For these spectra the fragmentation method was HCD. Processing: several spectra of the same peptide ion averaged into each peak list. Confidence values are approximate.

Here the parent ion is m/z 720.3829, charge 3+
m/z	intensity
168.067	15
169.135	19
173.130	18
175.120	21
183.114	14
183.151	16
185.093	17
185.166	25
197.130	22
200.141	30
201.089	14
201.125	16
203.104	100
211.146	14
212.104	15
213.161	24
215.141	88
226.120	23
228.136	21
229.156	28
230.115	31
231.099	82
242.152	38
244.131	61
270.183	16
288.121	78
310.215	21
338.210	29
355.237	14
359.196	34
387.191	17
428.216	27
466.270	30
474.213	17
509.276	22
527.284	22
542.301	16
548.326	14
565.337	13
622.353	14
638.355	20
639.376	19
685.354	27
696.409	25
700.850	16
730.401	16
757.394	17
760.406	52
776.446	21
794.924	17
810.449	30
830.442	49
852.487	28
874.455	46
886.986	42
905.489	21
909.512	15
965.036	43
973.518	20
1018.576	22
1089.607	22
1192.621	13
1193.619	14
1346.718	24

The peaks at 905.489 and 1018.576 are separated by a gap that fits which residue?
The two peaks differ by 113.087; this matches leucine or isoleucine (L/I), residue mass 113.084.

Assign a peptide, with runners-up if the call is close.
- TEGVLAEIEQALEHHELIK	very high

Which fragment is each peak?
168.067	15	unknown
169.135	19	unknown
173.130	18	unknown
175.120	21	unknown
183.114	14	unknown
183.151	16	unknown
185.093	17	unknown
185.166	25	unknown
197.130	22	unknown
200.141	30	unknown
201.089	14	unknown
201.125	16	unknown
203.104	100	a2
211.146	14	unknown
212.104	15	unknown
213.161	24	unknown
215.141	88	unknown
226.120	23	unknown
228.136	21	unknown
229.156	28	unknown
230.115	31	unknown
231.099	82	b2
242.152	38	unknown
244.131	61	unknown
270.183	16	int. GVL
288.121	78	b3
310.215	21	unknown
338.210	29	unknown
355.237	14	unknown
359.196	34	a4
387.191	17	b4
428.216	27	unknown
466.270	30	unknown
474.213	17	unknown
509.276	22	unknown
527.284	22	unknown
542.301	16	unknown
548.326	14	unknown
565.337	13	unknown
622.353	14	y5-NH3
638.355	20	unknown
639.376	19	unknown
685.354	27	unknown
696.409	25	unknown
700.850	16	unknown
730.401	16	y12^2
757.394	17	unknown
760.406	52	unknown
776.446	21	y6
794.924	17	y13^2
810.449	30	unknown
830.442	49	y14^2
852.487	28	unknown
874.455	46	unknown
886.986	42	y15^2
905.489	21	y7
909.512	15	unknown
965.036	43	y17^2
973.518	20	unknown
1018.576	22	y8
1089.607	22	y9
1192.621	13	unknown
1193.619	14	unknown
1346.718	24	y11

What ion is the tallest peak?
m/z 203.104 is assigned as a2, that is, the first 2 residues (TE), charge 1+, minus CO.

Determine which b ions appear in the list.
b2, b3 and b4.

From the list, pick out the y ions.
y6, y7, y8, y9, y11, y12, y13, y14, y15 and y17.